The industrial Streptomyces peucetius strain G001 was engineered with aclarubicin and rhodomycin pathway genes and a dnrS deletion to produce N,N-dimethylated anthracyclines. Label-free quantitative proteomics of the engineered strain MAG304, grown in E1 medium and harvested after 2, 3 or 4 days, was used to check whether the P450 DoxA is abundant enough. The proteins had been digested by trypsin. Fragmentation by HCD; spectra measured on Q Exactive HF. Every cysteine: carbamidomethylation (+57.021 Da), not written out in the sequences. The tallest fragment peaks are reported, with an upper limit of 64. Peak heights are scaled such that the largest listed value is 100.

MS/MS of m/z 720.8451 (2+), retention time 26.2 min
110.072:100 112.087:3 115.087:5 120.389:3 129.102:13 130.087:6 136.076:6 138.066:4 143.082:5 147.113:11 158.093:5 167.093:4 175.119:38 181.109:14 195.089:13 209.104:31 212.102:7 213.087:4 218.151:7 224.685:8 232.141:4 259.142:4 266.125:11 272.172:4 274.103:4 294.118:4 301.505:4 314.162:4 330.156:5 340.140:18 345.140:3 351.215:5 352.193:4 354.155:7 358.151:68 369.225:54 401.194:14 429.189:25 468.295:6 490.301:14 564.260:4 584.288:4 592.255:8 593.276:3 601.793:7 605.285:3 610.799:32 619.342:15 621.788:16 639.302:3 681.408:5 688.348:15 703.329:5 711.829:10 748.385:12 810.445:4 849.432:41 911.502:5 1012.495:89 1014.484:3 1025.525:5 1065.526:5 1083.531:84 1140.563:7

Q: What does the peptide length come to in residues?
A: The peptide has 12 residues.

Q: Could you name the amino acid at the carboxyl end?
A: R, arginine.

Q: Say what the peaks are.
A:
* 110.072 = Imm-H
* 112.087 = Imm-R-NH3
* 136.076 = Imm-Y
* 158.093 = y1-NH3+
* 167.093 = internal GH-CO
* 175.119 = y1+
* 181.109 = internal HA-CO
* 195.089 = internal GH
* 209.104 = internal HA
* 259.142 = y2-NH3+
* 266.125 = internal GHA
* 330.156 = a3+
* 340.140 = b3-H2O+
* 358.151 = b3+
* 401.194 = a4+
* 429.189 = b4+
* 490.301 = y4+
* 564.260 = a5+
* 592.255 = b5+
* 601.793 = y10-H2O++
* 610.799 = y10++
* 619.342 = y5+
* 748.385 = y6+
* 849.432 = y7+
* 1012.495 = y8+
* 1065.526 = y9-H2O+
* 1083.531 = y9+

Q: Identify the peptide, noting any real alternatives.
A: YGHAYTEETLTR - very strong, 99%
Looks chimeric with: AASADNTENVVPPR, 2+, precursor 720.86. Ions: b2+ 143.082, y2+ 272.172, y3+ 369.225, y4+ 468.295, y6+ 681.408, y7+ 810.445, y10+ 1140.563